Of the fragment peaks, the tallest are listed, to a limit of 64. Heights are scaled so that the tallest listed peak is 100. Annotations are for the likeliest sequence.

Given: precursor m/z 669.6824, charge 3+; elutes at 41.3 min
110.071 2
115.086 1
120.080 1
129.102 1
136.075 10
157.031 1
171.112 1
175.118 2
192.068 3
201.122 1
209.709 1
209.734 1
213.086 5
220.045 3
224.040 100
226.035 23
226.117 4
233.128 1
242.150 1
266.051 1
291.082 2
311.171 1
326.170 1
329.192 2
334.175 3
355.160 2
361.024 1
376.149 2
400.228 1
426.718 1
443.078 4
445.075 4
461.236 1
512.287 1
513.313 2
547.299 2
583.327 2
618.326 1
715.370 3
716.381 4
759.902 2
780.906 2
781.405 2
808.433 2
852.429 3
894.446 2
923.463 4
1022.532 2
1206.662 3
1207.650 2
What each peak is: 110.071 is imm(H), 136.075 is imm(Y), 175.118 is y1, 233.128 is a2, 329.192 is y3, 376.149 is b3, 400.228 is y4, 426.718 is y8(2+), 513.313 is y5, 618.326 is y12(2+), 715.370 is y7, 716.381 is y14(2+), 759.902 is y15(2+), 852.429 is y8, 923.463 is y9, 1022.532 is y10
Sequence: YPDISPVNVVAHSDIAPGR
Chance of being right: 0.99
Precursor error: +1.6 ppm
Matched intensity: 19%
Backbone bonds with an ion: 12 of 18
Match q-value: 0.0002
Precursor neutral mass: 2006.025 Da

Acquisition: The enzyme used for digestion was trypsin. Instrument = Q Exactive HF.